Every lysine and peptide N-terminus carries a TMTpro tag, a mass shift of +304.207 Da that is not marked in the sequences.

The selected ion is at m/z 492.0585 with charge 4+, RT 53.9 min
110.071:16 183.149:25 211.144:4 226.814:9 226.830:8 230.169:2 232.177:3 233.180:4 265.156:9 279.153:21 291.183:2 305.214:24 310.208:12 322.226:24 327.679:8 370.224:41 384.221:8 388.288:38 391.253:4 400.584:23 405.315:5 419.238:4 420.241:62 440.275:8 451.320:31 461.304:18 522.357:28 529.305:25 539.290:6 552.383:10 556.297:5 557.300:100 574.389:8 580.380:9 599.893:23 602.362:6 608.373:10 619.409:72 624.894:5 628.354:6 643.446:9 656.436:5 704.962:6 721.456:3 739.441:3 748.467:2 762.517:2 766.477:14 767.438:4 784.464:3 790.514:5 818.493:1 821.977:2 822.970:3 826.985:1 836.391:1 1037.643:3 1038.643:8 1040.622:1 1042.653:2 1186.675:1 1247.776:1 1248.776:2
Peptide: DHPIKFPAK, weak or DHPLKFPAK, weak
The I/L forms fit the peaks equally well.
Measured neutral mass: 1964.205 Da
Annotated peaks for the first candidate:
110.071	H immonium
183.149	int(PI-28)
211.144	int(PI)
279.153	b2^2+
305.214	whole tag
310.208	y3^2+
327.679	b3^2+
384.221	b4^2+
400.584	b5^3+
420.241	b1
451.320	y1
522.357	y2
529.305	a2
539.290	b2-18
552.383	int(KF-28)
557.300	b2
580.380	int(KF)
599.893	y5^2+
619.409	y3
643.446	int(PIK)
656.436	y6^2+
704.962	y7^2+
739.441	a4
748.467	y4-18
766.477	y4
767.438	b4
790.514	int(PIKF)

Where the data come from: The proteins were cleaved with trypsin. MS instrument: Orbitrap Fusion Lumos.